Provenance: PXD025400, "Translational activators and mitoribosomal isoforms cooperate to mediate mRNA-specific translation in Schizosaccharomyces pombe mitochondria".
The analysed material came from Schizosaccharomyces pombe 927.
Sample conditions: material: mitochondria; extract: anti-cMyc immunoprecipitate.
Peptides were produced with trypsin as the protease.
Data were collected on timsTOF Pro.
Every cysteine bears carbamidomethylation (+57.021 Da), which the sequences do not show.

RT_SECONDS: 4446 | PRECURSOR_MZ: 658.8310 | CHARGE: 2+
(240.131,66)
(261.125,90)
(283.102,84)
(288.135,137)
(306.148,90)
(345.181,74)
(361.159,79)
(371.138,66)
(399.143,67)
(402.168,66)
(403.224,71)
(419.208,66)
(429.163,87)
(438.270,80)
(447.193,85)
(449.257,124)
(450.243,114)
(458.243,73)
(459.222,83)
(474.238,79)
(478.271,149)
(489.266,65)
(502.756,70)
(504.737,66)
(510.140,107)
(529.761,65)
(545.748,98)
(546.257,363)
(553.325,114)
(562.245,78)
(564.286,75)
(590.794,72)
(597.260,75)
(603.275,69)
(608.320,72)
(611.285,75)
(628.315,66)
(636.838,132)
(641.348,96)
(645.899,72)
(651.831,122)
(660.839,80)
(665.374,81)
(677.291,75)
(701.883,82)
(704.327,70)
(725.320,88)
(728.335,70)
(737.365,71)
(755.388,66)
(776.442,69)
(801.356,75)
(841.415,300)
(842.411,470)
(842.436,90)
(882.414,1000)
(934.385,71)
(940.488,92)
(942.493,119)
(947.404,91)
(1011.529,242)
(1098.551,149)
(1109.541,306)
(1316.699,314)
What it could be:
  FASAVSFETVMK 90%
Theoretical neutral mass: 1315.6482 Da | Mass error: -0.6 ppm | Share of listed intensity explained: 18% | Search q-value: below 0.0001 | Source protein: ATP synthase subunit gamma, mitochondrial (atp3, O74754) | Observed mass: 1315.647 Da | Residues whose order the peaks leave open: F1-A2, S6-E8, T9-K12
What each peak is: {"478.271": "y4", "841.415": "y7", "940.488": "y8", "1011.529": "y9", "1098.551": "y10", "306.148": "b3", "261.125": "y2-NH3", "737.365": "y6-NH3", "288.135": "b3-H2O", "458.243": "b5-H2O"}